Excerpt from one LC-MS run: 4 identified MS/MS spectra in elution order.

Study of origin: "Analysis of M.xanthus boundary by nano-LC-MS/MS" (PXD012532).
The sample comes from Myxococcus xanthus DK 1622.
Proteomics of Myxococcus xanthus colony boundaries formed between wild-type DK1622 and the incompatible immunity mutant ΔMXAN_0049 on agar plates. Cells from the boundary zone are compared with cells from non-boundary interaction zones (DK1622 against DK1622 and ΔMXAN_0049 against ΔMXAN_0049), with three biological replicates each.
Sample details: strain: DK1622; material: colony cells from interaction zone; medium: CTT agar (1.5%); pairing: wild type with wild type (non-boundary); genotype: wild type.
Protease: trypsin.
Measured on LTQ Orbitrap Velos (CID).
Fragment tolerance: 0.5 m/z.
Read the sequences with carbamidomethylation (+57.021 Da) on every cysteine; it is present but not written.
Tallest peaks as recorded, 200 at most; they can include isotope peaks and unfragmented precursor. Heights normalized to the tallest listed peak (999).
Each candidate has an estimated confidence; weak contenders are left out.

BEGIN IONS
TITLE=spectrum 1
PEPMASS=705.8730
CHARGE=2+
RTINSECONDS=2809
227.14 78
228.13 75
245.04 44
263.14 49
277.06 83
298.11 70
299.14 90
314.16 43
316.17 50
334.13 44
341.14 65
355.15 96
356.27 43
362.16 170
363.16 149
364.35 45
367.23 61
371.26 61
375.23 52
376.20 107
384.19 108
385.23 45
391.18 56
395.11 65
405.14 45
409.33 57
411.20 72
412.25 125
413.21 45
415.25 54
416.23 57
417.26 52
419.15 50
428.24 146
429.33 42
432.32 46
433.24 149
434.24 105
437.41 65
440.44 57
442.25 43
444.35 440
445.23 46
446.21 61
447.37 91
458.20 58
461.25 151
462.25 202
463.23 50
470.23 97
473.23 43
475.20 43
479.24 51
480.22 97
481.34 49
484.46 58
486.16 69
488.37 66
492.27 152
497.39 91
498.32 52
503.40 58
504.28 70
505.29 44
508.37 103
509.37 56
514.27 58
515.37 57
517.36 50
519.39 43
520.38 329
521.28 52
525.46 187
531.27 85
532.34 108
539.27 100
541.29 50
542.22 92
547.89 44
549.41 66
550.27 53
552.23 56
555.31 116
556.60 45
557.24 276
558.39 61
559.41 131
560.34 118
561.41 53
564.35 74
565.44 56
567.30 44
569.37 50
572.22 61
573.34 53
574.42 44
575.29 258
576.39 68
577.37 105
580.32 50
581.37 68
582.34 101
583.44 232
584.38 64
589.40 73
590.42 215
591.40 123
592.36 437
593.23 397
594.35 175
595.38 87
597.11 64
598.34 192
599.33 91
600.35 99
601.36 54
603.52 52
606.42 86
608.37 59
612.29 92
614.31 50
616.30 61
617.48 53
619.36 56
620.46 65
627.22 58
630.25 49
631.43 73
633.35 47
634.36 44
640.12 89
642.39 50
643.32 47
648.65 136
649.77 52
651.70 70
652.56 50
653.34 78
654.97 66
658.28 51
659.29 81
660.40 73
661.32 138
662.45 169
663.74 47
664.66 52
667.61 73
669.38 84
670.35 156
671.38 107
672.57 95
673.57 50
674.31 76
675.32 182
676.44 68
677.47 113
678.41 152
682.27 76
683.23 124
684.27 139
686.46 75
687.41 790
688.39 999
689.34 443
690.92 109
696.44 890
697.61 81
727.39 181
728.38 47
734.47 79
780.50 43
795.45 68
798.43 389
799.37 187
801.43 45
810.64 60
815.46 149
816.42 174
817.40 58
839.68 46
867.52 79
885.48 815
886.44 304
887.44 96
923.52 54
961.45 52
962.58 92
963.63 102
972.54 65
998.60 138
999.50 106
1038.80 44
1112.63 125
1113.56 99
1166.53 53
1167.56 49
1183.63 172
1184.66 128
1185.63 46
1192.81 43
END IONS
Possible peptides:
1) ILANLSAEQDHAK with an M+1 precursor - 0.99
Chemical formula: C60H100N18O21
Intensity explained: 24%
Cleavages seen: 8 of 12
Assignments:
m/z 227.14: b2
m/z 412.25: b4
m/z 413.21: b4 13C
m/z 470.23: y4
m/z 497.39: a5
m/z 508.37: b5-NH3
m/z 525.46: b5
m/z 580.32: y5-H2O
m/z 592.36: y11++
m/z 598.34: y5
m/z 599.33: y5 13C
m/z 696.44: prec-H2O++
m/z 727.39: y6
m/z 728.38: y6 13C
m/z 795.45: b8-NH3
m/z 798.43: y7
m/z 799.37: y7 13C
m/z 885.48: y8
m/z 886.44: y8 13C
m/z 923.52: b9-NH3
m/z 998.60: y9
m/z 999.50: y9 13C
m/z 1112.63: y10
m/z 1113.56: y10 13C
m/z 1183.63: y11
m/z 1184.66: y11 13C

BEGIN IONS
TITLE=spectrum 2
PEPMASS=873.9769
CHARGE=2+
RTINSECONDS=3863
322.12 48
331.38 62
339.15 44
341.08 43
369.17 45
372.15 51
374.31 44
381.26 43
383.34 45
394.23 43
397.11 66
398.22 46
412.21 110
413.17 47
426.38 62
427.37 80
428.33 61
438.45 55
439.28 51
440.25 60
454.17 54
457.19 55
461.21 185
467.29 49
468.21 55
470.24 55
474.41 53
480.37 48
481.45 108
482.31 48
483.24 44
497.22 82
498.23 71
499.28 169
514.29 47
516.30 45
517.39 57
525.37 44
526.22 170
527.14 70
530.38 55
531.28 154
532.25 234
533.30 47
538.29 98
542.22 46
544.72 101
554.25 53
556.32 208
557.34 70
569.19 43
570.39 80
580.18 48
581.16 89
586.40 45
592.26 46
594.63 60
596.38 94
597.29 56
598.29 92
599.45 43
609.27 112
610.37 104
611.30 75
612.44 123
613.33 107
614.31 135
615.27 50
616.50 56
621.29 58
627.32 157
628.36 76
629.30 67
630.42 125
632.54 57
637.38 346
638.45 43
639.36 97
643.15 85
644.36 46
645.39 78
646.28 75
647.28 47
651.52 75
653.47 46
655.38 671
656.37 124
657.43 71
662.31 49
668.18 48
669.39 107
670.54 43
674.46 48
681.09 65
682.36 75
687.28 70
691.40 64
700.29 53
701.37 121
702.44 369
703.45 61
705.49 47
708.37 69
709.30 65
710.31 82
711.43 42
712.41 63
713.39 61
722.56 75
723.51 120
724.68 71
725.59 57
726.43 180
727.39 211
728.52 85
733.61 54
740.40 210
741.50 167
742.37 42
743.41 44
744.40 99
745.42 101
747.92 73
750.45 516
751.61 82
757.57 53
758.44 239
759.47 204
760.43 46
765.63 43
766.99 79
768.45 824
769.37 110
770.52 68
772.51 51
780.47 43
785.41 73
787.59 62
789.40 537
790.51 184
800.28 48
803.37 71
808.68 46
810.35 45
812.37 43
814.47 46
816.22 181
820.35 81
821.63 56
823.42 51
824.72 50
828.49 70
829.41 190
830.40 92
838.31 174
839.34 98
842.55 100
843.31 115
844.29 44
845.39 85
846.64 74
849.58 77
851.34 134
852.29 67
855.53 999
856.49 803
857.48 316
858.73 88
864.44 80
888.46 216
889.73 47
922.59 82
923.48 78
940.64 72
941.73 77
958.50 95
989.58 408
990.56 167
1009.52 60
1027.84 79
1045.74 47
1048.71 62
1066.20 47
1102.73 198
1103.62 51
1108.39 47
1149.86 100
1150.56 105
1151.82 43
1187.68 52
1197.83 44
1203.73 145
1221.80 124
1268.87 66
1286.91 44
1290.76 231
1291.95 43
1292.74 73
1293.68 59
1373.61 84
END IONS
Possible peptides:
1) LTGNASTLTVSGLASAQR - 0.99
Chemical formula: C72H127N23O27
Mass error: +6.9 ppm
Intensity explained: 20%
Cleavages seen: 9 of 17
Assignments:
m/z 369.17: b4-NH3
m/z 374.31: y3
m/z 440.25: b5-NH3
m/z 457.19: b5
m/z 461.21: y4
m/z 516.30: a6
m/z 526.22: b6-H2O
m/z 532.25: y5
m/z 533.30: y5 13C
m/z 627.32: b7-H2O or y6-H2O
m/z 702.44: y7
m/z 703.45: y7 13C
m/z 740.40: b8-H2O
m/z 758.44: b8
m/z 789.40: y8
m/z 790.51: y8 13C
m/z 842.55: b9-NH3
m/z 888.46: y9
m/z 958.50: b10
m/z 989.58: y10
m/z 990.56: y10 13C
m/z 1102.73: y11 or b12
m/z 1203.73: y12
m/z 1290.76: y13
m/z 1291.95: y13 13C
m/z 1373.61: b15

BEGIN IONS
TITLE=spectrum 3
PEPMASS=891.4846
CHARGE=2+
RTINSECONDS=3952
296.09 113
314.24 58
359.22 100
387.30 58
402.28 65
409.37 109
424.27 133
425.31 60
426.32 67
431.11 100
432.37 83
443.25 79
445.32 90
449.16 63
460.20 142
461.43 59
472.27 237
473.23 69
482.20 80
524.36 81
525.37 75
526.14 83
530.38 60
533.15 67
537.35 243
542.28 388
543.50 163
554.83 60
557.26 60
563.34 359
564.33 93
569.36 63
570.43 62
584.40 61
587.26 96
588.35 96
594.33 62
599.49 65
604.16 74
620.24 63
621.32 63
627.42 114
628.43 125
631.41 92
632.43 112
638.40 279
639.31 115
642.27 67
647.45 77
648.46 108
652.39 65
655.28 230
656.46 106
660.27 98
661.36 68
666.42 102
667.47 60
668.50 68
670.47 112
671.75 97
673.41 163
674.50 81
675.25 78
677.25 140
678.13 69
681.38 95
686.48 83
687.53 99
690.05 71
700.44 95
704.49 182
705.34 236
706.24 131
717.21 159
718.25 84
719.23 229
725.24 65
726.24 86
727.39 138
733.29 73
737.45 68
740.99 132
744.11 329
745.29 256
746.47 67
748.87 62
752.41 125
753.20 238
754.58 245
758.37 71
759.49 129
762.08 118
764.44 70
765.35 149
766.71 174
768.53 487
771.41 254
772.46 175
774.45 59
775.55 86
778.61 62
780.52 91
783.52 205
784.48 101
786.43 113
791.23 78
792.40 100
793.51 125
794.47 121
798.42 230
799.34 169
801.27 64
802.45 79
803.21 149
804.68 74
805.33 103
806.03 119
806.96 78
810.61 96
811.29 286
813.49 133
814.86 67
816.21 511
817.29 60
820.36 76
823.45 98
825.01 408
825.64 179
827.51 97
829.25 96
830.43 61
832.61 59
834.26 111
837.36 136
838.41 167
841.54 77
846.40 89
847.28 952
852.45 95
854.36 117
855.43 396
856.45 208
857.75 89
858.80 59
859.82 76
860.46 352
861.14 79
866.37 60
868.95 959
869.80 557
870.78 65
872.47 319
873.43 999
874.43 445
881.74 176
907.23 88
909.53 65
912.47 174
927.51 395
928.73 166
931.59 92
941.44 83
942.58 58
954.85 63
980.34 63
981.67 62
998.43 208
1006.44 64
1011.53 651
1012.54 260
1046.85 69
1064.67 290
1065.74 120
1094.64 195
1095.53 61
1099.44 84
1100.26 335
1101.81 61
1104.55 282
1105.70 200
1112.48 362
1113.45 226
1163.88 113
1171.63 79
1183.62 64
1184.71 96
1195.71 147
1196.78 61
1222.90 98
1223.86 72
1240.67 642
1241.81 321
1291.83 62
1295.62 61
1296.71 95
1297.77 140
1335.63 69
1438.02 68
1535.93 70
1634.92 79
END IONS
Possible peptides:
1) VTGDLTMHGVTKPVVLD - 0.99
Chemical formula: C78H132N20O25S
Mass error: +8.6 ppm
Intensity explained: 22%
Cleavages seen: 11 of 16
Assignments:
m/z 445.32: y4
m/z 542.28: y5
m/z 569.36: b6-H2O
m/z 587.26: b6
m/z 652.39: y6-H2O
m/z 670.47: y6
m/z 700.44: b7-H2O
m/z 768.53: b15++
m/z 771.41: y7
m/z 825.01: b16++
m/z 855.43: b8
m/z 856.45: b8 13C
m/z 909.53: y9-H2O
m/z 912.47: b9
m/z 927.51: y9
m/z 1011.53: b10
m/z 1012.54: b10 13C
m/z 1064.67: y10
m/z 1065.74: y10 13C
m/z 1112.48: b11
m/z 1113.45: b11 13C
m/z 1195.71: y11
m/z 1196.78: y11 13C
m/z 1240.67: b12
m/z 1241.81: b12 13C
m/z 1296.71: y12
m/z 1535.93: b15

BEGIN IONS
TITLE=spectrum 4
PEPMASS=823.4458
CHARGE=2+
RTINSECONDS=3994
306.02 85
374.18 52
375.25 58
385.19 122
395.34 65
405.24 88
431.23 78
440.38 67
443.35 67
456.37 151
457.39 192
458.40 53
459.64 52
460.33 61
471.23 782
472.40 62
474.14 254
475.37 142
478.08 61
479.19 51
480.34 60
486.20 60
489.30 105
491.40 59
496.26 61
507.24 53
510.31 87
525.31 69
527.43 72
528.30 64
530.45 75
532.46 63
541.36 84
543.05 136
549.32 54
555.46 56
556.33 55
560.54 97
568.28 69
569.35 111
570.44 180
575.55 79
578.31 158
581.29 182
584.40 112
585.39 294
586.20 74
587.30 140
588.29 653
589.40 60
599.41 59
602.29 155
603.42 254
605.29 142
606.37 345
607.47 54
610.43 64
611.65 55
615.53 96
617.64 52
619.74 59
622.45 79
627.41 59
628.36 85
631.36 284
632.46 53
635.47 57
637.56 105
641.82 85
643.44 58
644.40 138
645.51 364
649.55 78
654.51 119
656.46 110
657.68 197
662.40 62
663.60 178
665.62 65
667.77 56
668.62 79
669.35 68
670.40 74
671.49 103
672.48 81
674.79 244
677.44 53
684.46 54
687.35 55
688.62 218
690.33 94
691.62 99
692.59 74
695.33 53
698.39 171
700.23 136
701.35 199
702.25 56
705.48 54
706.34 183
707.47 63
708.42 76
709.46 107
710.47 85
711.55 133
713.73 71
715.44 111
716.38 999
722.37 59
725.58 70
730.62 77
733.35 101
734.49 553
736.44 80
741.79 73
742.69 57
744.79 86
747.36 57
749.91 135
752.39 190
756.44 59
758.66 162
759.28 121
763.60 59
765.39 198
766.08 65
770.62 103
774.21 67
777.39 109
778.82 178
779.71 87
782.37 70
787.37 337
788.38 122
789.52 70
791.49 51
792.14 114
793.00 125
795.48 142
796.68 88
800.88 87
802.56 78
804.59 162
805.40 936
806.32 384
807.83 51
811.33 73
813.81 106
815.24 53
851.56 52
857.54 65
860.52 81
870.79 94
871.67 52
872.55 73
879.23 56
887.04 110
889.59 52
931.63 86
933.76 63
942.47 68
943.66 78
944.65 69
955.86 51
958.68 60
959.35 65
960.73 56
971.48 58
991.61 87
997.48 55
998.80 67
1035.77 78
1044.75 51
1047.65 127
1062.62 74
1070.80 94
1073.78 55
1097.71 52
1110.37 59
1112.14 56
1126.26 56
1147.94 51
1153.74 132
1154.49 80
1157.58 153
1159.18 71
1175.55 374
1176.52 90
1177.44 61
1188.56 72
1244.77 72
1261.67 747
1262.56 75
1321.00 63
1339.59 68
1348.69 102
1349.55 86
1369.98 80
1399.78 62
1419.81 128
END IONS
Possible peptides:
1) LIASPEYNSSIPGGLK - 0.99
Chemical formula: C74H120N18O24
Mass error: +2.9 ppm
Intensity explained: 14%
Cleavages seen: 7 of 15
Assignments:
m/z 374.18: y4
m/z 385.19: b4
m/z 471.23: y5
m/z 472.40: y5 13C
m/z 584.40: y6
m/z 631.36: y12++
m/z 671.49: y7
m/z 756.44: b7-H2O
m/z 1062.62: b10
m/z 1157.58: b11-H2O
m/z 1175.55: b11
m/z 1176.52: b11 13C
m/z 1261.67: y12
m/z 1262.56: y12 13C
m/z 1348.69: y13
m/z 1349.55: y13 13C
m/z 1419.81: y14